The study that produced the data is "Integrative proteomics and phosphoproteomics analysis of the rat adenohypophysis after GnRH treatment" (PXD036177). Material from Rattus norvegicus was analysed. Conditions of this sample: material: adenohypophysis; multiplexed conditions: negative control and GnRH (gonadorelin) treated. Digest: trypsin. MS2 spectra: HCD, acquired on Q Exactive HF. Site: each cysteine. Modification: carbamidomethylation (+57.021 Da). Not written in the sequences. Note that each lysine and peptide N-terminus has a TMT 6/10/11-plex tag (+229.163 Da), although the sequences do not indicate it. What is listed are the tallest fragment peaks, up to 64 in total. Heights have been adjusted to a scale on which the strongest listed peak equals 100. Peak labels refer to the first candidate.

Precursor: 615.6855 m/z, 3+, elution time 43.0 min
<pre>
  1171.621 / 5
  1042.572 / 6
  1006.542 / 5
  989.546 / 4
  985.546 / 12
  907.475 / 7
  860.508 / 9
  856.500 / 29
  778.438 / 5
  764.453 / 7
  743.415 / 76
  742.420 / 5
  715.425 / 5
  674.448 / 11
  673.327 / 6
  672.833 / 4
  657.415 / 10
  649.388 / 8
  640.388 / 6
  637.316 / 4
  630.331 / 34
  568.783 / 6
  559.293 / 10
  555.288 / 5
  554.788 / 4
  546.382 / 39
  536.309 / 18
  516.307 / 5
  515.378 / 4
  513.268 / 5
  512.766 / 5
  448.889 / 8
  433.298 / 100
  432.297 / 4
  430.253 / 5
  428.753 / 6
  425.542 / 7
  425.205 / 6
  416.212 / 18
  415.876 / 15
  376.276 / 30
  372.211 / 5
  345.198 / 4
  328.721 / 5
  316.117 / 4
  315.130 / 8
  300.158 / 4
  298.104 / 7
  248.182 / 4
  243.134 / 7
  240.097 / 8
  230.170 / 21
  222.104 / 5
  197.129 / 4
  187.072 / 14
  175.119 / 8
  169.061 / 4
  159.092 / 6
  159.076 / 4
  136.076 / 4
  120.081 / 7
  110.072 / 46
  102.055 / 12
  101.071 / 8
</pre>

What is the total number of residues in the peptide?
It contains 13 residues.

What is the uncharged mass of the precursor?
1844.035 Da, which is the difference m/z − 1.00728 multiplied by 3.

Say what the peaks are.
{"y(1) +K": 376.276, "y(2) +G": 433.298, "y(3) +L": 546.382, "y(4) +Q": 674.448, "y(6) +GE": 860.508, "y(7) +E": 989.546, "b(2) +EA": 430.253, "b(3) +E": 559.293, "b(4) +A": 630.331, "b(5) +L": 743.415, "b(6) +I": 856.500, "b(7) +E": 985.546, "b(8) +G": 1042.572, "b(9) +E": 1171.621, "y(4)-NH3": 657.415, "a(5)": 715.425, "internal EG-CO": 159.076, "internal EG-H2O": 169.061, "internal EG": 187.072, "internal IE": 243.134, "internal EGE-H2O": 298.104, "internal IEG": 300.158, "internal GEQ": 315.130, "internal EGE": 316.117, "immonium Q": 101.071, "immonium E": 102.055, "intact tag": 230.170}

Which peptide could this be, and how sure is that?
- EAEALIEGEQLGK, 99%
Likely interfering peptide: RCEAFGWHAIIVDGHSVEELCK [z=5] - y(2) 536.309, y(3) 649.388, y(4) 778.438, y(5) 907.475, y(6) 1006.542